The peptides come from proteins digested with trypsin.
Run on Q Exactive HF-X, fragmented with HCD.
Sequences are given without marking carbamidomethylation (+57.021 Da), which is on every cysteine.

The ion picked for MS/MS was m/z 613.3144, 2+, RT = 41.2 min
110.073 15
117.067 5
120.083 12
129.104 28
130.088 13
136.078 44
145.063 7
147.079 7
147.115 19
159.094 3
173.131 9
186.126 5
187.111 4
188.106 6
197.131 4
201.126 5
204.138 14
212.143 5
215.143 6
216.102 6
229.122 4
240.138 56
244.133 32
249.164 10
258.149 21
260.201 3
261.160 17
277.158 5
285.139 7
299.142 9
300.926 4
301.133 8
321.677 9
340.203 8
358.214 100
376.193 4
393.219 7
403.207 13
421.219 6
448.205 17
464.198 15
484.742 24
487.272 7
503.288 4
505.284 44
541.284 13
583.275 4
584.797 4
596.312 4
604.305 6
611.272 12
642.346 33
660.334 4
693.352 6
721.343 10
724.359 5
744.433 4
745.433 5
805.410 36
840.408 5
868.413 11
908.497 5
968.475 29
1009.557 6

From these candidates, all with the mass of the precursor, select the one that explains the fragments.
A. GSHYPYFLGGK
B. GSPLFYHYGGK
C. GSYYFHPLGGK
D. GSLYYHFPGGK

Selected: D, GSLYYHFPGGK. b and y ions with a match: 6 for A, 6 for B, 6 for C and 17 for D.

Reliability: 99%
Peak identities: y4 358.21, b3-H2O 240.14, immonium Y 136.08, y5 505.28, y7 805.41, y6 642.35, y3-NH3 244.13, y8 968.48, y1-H2O 129.10, y8^2+ 484.74, b3 258.15, y1 147.12, internal YHF 448.21, y3 261.16, immonium H 110.07, internal YYH 464.20, y2 204.14, y9^2+ 541.28, y7^2+ 403.21, y1-NH3 130.09, immonium F 120.08, internal YYHF 611.27, b7 868.41, b6 721.34, internal LY-CO 249.16, internal SL-CO 173.13, y6^2+ 321.68, internal YH 301.13, y4-H2O 340.20, a4 393.22, internal HF 285.14, b2 145.06, parent-H2O^2+ 604.31, b4 421.22, internal LY 277.16, internal SL 201.13, a2 117.07, y2-H2O 186.13, y2-NH3 187.11, y10^2+ 584.80